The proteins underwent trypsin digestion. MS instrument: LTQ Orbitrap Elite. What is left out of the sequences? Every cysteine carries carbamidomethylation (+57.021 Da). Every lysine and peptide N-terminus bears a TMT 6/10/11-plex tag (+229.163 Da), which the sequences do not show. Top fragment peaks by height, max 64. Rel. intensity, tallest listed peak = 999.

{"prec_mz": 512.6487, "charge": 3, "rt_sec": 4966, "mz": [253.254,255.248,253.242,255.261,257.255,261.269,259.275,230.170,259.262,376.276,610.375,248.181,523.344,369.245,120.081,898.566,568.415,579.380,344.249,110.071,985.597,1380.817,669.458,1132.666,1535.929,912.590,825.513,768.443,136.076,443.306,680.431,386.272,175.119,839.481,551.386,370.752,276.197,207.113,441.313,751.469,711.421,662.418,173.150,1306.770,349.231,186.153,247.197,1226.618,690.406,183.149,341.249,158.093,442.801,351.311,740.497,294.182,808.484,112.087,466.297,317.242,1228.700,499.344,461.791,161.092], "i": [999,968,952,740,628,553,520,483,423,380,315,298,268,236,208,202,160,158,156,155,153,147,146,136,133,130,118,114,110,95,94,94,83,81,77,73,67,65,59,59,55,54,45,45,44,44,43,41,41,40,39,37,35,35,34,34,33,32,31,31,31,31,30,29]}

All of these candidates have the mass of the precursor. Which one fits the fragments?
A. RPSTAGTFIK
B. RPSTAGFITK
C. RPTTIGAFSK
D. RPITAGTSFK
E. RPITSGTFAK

Pick D, RPITAGTSFK. A count of matched b and y ions gives 3 for A, 3 for B, 3 for C, 9 for D and 4 for E.

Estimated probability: 90%
Peak assignments:
376.28 y1 +K
523.34 y2 +F
610.38 y3 +S
711.42 y4 +T
768.44 y5 +G
839.48 y6 +A
386.27 b1 +R
349.23 b4^2+ +PIT
825.51 b6 +AG
1132.67 y9-H2O
466.30 b2-NH3
579.38 b3-NH3
680.43 b4-NH3
751.47 b5-NH3
808.48 b6-NH3
568.42 a3
1535.93 precursor
112.09 imm. R-NH3
120.08 imm. F
230.17 cleaved tag